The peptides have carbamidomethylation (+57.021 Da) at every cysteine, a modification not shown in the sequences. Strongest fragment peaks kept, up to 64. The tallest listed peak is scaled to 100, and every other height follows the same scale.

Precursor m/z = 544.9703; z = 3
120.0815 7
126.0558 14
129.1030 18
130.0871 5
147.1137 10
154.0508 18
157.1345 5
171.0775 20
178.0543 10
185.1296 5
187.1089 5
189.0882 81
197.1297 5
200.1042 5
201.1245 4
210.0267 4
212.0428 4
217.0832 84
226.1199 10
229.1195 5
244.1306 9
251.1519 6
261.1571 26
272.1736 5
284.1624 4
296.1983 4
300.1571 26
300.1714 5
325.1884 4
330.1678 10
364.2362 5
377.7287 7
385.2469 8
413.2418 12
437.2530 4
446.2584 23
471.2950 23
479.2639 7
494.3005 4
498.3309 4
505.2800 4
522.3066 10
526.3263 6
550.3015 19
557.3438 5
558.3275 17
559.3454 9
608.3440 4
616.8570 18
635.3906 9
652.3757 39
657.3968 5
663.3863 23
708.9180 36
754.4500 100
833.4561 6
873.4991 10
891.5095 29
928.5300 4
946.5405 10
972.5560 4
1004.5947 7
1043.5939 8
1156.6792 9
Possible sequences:
1. SELADLLHPVSPINK	99%
Mods: none | Chemical formula: C73H121N19O23 | Monoisotopic mass: 1631.8883 Da | Mass error: +0.5 ppm | Backbone bonds with an ion: 12 of 14 | Precursor neutral mass: 1631.889 Da
Annotated peaks: y1-H2O (129.1030), y1-NH3 (130.0871), y1 (147.1137), int. LA-CO (157.1345), int. LA (185.1296), int. VS (187.1089), a2 (189.0882), int. PV (197.1297), int. DL-CO (201.1245), b2 (217.0832), int. DL (229.1195), y2-NH3 (244.1306), int. LH (251.1519), y2 (261.1571), int. PVS (284.1624), int. LAD (300.1571), int. PIN (325.1884), b3 (330.1678), int. LLH (364.2362), y7²⁺ (377.7287), int. LADL (413.2418), y8-H2O²⁺ (437.2530), y8²⁺ (446.2584), y4 (471.2950), int. DLLH (479.2639), int. PVSPI (494.3005), y5 (558.3275), y10²⁺ (559.3454), y11-NH3²⁺ (608.3440), y11²⁺ (616.8570), y12²⁺ (652.3757), y6 (657.3968), y13²⁺ (708.9180), y7 (754.4500), y8-H2O (873.4991), y8 (891.5095), y9 (1004.5947)

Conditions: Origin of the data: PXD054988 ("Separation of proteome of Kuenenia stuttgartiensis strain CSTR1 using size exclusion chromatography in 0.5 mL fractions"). Species of origin: Candidatus Kuenenia stuttgartensis. Sample details: run type: fraction series; strain: CSTR1; material: cell extract; extract: size exclusion fraction F17 (0.5 mL); fraction: F17. The digest was prepared with trypsin. Fragmentation was carried out by HCD, with Orbitrap Fusion as the instrument.